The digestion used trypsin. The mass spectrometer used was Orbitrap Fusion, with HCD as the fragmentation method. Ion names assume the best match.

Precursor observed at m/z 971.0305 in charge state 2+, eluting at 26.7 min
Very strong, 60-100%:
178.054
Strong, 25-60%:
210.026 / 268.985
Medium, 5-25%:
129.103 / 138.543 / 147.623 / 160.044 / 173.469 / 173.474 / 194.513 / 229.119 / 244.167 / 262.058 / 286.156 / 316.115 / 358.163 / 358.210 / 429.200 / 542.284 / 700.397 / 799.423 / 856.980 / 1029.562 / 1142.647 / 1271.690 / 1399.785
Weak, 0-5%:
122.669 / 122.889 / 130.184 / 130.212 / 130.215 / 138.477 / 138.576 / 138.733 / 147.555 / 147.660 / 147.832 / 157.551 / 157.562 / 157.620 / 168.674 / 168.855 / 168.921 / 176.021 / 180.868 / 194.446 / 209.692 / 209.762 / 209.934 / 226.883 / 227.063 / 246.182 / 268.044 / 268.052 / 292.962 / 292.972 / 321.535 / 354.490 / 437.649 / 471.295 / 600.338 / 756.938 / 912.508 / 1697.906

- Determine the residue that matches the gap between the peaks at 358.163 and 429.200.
  The spacing of 71.037 matches alanine (A), whose residue mass is 71.037.

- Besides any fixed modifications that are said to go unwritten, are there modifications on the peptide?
  Negative.

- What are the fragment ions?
  244.167 → y2 +PK
358.210 → y3 +N
471.295 → y4 +I
600.338 → y5 +E
1029.562 → y9
1142.647 → y10 +L
1271.690 → y11 +E
1399.785 → y12 +K
700.397 → y12²⁺
756.938 → y13²⁺ +I
856.980 → y15²⁺ +EA
229.119 → b2 +ID
358.163 → b3 +E
429.200 → b4 +A
542.284 → b5 +I
799.423 → b7 +KE
912.508 → b8 +L
1697.906 → b15
129.103 → y1-H2O
316.115 → DEA internal

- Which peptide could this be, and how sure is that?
  IDEAIKELNTTLEINPK 99%